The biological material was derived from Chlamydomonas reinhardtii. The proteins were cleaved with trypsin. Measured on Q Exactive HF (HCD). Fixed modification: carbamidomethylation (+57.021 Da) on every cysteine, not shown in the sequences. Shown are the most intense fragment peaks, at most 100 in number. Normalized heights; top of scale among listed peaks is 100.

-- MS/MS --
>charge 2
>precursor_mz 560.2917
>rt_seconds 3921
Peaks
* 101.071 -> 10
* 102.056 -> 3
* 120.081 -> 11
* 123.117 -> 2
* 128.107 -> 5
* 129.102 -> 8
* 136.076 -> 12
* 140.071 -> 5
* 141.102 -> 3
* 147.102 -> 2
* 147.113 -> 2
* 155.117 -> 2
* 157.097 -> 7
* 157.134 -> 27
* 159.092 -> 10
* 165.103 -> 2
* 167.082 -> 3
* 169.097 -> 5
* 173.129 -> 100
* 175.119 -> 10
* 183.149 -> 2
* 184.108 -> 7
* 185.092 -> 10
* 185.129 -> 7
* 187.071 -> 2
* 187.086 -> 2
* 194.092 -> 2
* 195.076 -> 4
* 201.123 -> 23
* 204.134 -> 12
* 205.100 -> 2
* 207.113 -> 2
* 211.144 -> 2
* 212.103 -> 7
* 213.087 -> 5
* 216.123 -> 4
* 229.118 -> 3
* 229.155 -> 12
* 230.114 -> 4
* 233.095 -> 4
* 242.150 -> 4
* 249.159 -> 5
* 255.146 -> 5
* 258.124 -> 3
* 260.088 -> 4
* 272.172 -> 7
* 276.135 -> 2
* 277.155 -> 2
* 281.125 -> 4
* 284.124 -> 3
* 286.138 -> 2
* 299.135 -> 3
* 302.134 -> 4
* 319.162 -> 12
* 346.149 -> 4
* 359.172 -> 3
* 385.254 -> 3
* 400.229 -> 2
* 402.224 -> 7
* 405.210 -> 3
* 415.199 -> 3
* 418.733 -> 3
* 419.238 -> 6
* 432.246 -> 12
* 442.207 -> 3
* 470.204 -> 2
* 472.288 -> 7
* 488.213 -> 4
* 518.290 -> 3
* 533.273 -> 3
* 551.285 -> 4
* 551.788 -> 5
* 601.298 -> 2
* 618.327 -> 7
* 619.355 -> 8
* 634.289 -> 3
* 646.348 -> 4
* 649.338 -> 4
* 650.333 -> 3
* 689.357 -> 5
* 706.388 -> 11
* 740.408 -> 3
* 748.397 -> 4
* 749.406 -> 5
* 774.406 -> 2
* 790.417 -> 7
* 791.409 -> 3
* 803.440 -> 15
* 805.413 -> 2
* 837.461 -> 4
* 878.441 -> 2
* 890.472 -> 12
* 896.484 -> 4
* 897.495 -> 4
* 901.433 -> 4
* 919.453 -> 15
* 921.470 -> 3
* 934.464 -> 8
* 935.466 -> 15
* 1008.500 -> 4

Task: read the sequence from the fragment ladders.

The precursor is at m/z 560.2917, its charge is 2+, and its neutral mass is 1118.569 Da.

y series, C-terminal residue first, counted from water plus a proton (19.018):
y1 175.119: +156.101 = R
y2 272.172: +97.053 = P
y3 385.254: +113.082 = L/I
y4 472.288: +87.034 = S
y5 619.355: +147.067 = F
y6 706.388: +87.033 = S
y7 803.440: +97.052 = P
y8 890.472: +87.032 = S
Intact peptide (MH+) less the final y ion: 229.10 = possibly Q + T

Putting the steps together: [229.10]SPSFSLPR. This is not a full sequence. I and L are not distinguished.

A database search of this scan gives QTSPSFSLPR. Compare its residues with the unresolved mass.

Gap 229.10 -> QT (229.106)
Calculated mass 1118.572 Da; observed 1118.569 Da.

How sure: 0.90
Peak annotations:
101.071,a1
120.081,F immonium
175.119,y1
212.103,b2-H2O
213.087,b2-NH3
230.114,b2
255.146,y2-NH3
272.172,y2
286.138,internal TSP
299.135,b3-H2O
385.254,y3
402.224,y7 2+
472.288,y4
551.285,precursor-H2O 2+
551.788,precursor-H2O 2+ 13C
619.355,y5
689.357,y6-NH3
706.388,y6
803.440,y7
890.472,y8